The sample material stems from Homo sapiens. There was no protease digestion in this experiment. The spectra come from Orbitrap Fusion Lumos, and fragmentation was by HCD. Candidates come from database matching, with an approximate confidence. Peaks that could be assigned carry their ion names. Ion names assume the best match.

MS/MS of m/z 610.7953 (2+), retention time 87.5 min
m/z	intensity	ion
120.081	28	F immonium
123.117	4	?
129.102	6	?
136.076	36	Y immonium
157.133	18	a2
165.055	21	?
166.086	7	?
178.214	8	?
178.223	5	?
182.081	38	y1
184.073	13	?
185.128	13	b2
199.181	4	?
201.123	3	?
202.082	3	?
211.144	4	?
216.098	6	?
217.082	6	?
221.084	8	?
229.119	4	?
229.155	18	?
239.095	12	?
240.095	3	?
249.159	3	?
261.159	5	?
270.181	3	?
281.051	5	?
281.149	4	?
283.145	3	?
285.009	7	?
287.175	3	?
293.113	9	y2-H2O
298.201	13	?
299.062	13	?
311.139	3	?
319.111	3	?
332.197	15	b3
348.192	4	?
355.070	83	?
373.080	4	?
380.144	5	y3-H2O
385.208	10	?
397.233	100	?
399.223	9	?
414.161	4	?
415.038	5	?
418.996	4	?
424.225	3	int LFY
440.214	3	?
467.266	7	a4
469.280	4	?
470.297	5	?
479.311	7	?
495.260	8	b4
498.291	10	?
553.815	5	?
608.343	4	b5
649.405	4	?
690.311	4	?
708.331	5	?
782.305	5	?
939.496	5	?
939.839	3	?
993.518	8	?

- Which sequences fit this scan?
  ALFYLTNSEY, probability 99%